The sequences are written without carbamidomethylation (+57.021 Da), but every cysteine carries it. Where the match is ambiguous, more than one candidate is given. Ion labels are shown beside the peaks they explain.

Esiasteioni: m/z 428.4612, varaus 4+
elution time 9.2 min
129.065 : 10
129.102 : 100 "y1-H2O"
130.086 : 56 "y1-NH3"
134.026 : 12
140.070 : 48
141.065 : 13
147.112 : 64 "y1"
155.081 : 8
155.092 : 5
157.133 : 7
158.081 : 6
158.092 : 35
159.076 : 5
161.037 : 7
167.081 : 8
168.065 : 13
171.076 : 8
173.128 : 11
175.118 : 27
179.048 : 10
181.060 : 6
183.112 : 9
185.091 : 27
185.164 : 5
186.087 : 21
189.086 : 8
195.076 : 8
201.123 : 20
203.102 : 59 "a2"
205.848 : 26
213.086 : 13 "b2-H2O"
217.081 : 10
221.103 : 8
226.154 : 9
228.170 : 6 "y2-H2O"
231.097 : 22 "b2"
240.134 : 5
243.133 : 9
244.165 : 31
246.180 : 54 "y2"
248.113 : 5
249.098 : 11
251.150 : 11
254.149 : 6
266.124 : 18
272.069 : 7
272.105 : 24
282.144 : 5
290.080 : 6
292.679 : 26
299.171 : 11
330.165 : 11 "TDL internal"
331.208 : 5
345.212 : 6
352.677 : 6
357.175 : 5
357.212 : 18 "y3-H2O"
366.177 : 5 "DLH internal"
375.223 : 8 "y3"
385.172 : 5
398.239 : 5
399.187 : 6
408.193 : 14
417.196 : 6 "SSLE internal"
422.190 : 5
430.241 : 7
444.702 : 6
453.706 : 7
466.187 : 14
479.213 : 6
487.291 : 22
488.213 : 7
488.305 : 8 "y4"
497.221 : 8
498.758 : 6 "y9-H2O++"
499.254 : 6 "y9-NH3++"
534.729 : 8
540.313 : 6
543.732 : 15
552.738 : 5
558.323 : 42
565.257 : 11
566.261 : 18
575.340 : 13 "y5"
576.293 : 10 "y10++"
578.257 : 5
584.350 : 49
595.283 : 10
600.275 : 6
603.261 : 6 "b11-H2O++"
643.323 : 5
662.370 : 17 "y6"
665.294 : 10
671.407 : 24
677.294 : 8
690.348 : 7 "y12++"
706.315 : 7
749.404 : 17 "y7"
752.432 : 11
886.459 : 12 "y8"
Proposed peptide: TETDLHQHSSSLEVK
Match confidence: 0.99
Formula: C71H115N21O28; Bond coverage: 11 of 14; Protein's organism: Mus musculus; Order taken from the database: T1-E2, D4-L5, H6-Q7

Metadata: The sample material stems from Mus musculus. Sample conditions: genotype: wild type; treatment: anti-MCCA antibody pull-down. Digested with trypsin. Note that the data were acquired on Q Exactive with HCD fragmentation.